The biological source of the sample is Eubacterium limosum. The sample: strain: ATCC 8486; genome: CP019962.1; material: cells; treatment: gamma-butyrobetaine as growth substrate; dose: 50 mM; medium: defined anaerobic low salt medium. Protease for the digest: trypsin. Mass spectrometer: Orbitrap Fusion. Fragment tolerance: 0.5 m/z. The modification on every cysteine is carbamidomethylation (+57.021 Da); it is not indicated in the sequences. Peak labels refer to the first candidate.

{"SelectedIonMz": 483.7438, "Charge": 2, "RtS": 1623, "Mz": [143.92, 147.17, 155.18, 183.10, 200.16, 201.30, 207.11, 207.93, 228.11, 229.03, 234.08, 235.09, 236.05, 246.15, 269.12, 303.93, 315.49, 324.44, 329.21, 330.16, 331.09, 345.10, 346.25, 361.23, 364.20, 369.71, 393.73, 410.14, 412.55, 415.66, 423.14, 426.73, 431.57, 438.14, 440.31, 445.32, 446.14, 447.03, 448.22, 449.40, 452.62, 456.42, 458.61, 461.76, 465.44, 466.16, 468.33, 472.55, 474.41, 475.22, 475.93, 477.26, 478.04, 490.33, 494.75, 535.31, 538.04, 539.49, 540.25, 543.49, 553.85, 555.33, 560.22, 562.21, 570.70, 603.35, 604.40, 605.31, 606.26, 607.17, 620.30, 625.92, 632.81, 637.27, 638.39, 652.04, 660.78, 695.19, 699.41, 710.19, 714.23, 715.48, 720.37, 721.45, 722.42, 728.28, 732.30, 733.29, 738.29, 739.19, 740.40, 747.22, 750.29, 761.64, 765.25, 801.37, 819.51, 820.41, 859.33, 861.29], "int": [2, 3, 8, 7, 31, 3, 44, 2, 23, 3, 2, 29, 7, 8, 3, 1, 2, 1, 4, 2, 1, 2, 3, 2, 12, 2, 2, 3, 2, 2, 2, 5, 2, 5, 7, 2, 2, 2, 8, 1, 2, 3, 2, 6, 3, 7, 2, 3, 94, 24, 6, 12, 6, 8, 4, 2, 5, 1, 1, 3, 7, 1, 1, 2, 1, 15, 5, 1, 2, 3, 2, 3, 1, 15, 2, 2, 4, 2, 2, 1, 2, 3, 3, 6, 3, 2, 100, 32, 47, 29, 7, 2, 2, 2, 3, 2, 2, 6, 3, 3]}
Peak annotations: 147.17: y(1), 207.11: a(2), 228.11: y(2)-H2O, 235.09: b(2), 246.15: y(2), 346.25: b(3)-H2O, 361.23: y(3), 364.20: b(3), 474.41: precursor-H2O 2+, 477.26: b(4), 490.33: y(4), 603.35: y(5), 604.40: y(5) isotope, 721.45: b(6), 722.42: b(6) isotope, 732.30: y(6), 733.29: y(6) isotope, 820.41: b(7)
ID: SFEIEDVK
How sure: 99%
PTMs: none
Molecular formula: C43H67N9O16
Intensity explained: 52%
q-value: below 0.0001
Protein: Aspartate-semialdehyde dehydrogenase (asd, A0AAC9QUM8)
Residues the ladder does not order: S1-F2